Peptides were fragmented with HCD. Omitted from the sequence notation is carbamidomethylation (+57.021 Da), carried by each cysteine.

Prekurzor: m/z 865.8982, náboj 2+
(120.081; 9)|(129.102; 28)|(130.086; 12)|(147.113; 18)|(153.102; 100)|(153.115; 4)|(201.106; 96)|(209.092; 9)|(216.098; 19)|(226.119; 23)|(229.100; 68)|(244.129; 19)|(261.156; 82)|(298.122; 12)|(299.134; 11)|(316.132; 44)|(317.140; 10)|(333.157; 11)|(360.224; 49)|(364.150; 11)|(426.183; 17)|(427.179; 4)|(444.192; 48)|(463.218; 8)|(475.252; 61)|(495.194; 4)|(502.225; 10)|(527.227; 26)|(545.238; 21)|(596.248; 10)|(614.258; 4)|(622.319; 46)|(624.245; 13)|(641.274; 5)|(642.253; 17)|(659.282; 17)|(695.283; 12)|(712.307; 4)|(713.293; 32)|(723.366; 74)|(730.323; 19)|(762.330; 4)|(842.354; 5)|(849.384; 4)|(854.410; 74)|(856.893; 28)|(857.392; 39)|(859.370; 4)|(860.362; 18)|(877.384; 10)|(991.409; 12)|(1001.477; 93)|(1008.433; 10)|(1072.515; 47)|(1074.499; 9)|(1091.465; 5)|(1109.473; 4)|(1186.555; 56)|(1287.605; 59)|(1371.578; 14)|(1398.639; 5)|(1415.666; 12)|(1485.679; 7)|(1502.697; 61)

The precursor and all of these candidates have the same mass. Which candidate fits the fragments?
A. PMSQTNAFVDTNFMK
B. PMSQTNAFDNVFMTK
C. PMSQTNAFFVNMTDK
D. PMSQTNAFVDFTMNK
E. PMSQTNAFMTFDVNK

E
b and y ion matches: 16 for A, 15 for B, 15 for C, 17 for D and 23 for E.

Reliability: 99%
Fragment assignments: 120.081: immonium F, 129.102: y1-H2O+, 130.086: y1-NH3+, 147.113: y1+, 201.106: a2+, 216.098: int. SQ, 229.100: b2+, 244.129: y2-NH3+, 261.156: y2+, 298.122: b3-H2O+, 316.132: b3+, 333.157: int. NAF, 360.224: y3+, 364.150: int. TFD, 426.183: b4-H2O+, 444.192: b4+, 463.218: int. TFDV, 475.252: y4+, 495.194: int. MTFD, 527.227: b5-H2O+, 545.238: b5+, 622.319: y5+, 641.274: b6-H2O+, 642.253: b6-NH3+, 659.282: b6+, 712.307: b7-H2O+, 713.293: b7-NH3+, 723.366: y6+, 730.323: b7+, 854.410: y7+, 856.893: precursor-H2O++, 857.392: precursor-NH3++, 859.370: b8-H2O+, 860.362: b8-NH3+, 877.384: b8+, 991.409: b9-NH3+, 1001.477: y8+, 1008.433: b9+, 1072.515: y9+, 1091.465: b10-H2O+, 1109.473: b10+, 1186.555: y10+, 1287.605: y11+, 1371.578: b12+, 1398.639: y12-NH3+, 1415.666: y12+, 1485.679: y13-NH3+, 1502.697: y13+